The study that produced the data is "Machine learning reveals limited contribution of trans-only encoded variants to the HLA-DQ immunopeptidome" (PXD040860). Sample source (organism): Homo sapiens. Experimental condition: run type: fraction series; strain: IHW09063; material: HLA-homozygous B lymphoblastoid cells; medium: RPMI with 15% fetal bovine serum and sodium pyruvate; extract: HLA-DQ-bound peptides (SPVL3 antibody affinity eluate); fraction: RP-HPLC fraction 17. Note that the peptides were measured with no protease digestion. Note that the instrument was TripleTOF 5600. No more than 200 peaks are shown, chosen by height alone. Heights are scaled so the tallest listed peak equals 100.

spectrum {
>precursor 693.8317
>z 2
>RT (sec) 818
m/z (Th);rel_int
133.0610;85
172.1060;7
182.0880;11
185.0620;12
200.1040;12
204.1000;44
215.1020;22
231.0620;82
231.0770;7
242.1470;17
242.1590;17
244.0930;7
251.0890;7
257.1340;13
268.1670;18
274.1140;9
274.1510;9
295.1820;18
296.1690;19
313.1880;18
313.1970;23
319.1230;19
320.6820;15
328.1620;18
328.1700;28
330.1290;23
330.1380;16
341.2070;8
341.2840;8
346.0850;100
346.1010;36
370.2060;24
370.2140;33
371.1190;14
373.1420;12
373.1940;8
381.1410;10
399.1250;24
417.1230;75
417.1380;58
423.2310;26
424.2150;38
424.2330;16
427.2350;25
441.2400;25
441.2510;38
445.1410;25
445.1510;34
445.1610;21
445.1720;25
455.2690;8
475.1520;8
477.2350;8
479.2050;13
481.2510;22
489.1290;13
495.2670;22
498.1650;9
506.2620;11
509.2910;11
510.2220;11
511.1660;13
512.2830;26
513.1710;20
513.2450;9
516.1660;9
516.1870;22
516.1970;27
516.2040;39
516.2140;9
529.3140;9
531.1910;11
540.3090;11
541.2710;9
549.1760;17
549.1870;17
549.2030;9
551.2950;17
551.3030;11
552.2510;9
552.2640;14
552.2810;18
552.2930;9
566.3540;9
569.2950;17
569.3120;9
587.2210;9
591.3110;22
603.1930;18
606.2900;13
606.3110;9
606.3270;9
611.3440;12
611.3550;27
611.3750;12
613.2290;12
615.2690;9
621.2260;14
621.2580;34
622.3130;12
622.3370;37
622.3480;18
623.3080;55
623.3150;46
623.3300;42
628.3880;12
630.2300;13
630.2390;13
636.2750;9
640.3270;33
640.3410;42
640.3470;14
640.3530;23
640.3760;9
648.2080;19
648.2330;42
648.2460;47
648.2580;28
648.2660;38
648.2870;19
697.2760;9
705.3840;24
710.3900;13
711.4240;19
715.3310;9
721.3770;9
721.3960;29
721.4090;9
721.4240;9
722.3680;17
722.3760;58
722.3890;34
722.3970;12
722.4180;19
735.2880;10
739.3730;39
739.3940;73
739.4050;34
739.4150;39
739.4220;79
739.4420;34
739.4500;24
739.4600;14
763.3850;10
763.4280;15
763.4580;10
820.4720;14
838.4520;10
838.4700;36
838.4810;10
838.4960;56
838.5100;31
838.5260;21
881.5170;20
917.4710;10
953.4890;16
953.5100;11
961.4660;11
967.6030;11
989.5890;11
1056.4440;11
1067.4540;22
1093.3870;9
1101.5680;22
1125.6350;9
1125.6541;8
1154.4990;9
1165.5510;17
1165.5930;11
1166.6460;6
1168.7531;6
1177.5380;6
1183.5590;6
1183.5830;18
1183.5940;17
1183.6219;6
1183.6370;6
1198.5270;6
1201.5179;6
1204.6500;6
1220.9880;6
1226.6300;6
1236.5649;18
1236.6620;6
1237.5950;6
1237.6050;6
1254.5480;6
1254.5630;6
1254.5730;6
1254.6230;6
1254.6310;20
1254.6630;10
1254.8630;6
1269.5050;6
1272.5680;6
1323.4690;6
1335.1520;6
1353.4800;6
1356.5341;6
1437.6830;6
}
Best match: QALQQAVVDDDAN
Chance of being right: 99%
Formula: C56H91N17O24
Precursor mass error: +4.7 ppm
Share of listed intensity explained: 31%
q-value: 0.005
Protein: CD81 antigen (CD81, P60033)
Species: Homo sapiens
Observed mass: 1385.649 Da
Fragment annotation: 346.09 int. DDD, 133.06 y1, 417.12 y4-17, 648.25 y6, 623.32 b6-17, 204.10 y2, 640.34 b6, 424.22 b4-17, 441.25 b4, 622.34 b6-18, 838.47 b8, 739.41 b7, 722.39 b7-17, 721.40 b7-18, 423.23 b4-18, 441.24 int. ALQQ, 427.24 int. QQAV, 370.21 int. LQQ, 330.13 int. VDD, 445.16 int. VDDD, 1254.63 b12, 296.17 b3-17, 319.12 y3, 711.42 a7, 328.16 int. QQA, 313.19 b3, 552.28 b5-17, 1183.58 b11, 295.18 b3-18, 1236.56 b12-18, 549.18 y5, 569.30 b5, 1165.55 b11-18, 551.30 b5-18, 953.49 b9, 820.47 b8-18, 630.23 y6-18, 200.10 b2, 1056.44 y10-18, 182.09 b2-18, 172.11 a2, 1237.60 b12-17